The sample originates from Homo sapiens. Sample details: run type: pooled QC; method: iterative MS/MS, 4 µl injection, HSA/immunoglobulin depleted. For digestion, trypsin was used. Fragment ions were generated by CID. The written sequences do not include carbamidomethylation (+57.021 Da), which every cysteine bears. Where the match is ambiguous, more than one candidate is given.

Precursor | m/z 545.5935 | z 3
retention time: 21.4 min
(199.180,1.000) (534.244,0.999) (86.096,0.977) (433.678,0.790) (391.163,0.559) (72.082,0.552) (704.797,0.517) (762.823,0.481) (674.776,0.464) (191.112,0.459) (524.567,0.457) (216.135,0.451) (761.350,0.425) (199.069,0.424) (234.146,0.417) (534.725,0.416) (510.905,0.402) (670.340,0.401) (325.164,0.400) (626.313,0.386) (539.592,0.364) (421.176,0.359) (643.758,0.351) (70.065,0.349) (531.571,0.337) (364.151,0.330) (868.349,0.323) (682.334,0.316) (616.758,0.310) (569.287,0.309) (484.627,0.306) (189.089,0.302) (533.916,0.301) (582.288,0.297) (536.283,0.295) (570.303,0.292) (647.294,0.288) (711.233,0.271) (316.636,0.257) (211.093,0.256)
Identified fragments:
| m/z | ion |
|---|---|
| 234.146 | y2+ |
| 191.112 | y3++ |
| 569.287 | y5+ |
| 670.340 | y6+ |
| 647.294 | y11++ |
| 704.797 | y12++ |
| 761.350 | y13++ |
| 216.135 | y2-H2O+ |
| 199.180 | a2+ |
| 539.592 | precursor-H2O+++ |
| 72.082 | V immonium |
| 86.096 | L/I immonium |
Putative peptide: LLDNWDSVTSTFSK with a sodium ion in place of a proton (+21.982 Da) (unlocalised)
Posterior probability: 0.90
Protein: Apolipoprotein A-I (APOA1, P02647)
Protein positions: 70-83
Observed mass: 1633.759 Da